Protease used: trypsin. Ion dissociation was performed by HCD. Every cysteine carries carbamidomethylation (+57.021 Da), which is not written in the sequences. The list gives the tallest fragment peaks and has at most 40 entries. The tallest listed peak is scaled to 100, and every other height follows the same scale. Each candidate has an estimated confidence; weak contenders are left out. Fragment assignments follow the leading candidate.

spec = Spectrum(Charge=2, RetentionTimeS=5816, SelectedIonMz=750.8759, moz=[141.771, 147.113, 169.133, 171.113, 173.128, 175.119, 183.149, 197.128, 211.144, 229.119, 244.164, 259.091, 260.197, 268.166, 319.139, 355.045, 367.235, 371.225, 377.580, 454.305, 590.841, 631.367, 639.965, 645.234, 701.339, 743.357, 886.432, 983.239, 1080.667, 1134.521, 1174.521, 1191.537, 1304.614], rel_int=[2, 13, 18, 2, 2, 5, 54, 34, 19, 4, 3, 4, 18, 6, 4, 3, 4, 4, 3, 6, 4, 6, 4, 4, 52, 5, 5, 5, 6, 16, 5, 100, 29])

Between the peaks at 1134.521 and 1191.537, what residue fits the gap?
Gap 57.016: glycine (G), residue mass 57.021.

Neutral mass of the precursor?
Taking the proton mass 1.00728 off the m/z and then multiplying by 2 gives 1499.737 Da.

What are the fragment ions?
{"y1 +K": 147.113, "y2 +L": 260.197, "y5 +LEE": 631.367, "y10": 1134.521, "y11 +G": 1191.537, "y12 +I": 1304.614, "y13++ +P": 701.339, "b2 +VP": 197.128, "b4 +IG": 367.235, "y3-H2O": 371.225, "y11-NH3": 1174.521, "a2": 169.133, "int IG": 171.113, "int PI-CO": 183.149, "int PI": 211.144, "int EE": 259.091, "int PIG": 268.166}

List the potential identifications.
VPIGGSDDELEELK
Confidence: 0.99